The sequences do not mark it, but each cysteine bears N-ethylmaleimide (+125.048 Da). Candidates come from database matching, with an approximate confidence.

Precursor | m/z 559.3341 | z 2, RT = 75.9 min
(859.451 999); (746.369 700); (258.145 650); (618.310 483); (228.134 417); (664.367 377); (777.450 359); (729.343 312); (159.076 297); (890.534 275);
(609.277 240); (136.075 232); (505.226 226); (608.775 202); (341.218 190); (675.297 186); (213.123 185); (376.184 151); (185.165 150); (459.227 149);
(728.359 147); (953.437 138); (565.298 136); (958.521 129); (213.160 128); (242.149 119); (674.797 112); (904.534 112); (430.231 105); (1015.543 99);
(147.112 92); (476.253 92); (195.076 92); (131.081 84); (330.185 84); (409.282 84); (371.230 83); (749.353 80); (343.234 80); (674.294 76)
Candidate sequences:
  LNIIVGDFVK (prob. 70%)
  NILLQFLEK (prob. 25%)
More than one sequence is compatible with the scan.
Interpreted peaks (top candidate): 228.134: b2 | 664.367: y6 | 777.450: y7 | 890.534: y8 | 341.218: b3 | 565.298: y5 | 147.112: y1

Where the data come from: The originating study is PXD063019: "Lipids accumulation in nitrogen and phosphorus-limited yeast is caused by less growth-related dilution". Species listed for the study: Yarrowia lipolytica and Rhodotorula toruloides. For digestion, trypsin was used. Fragmentation = HCD.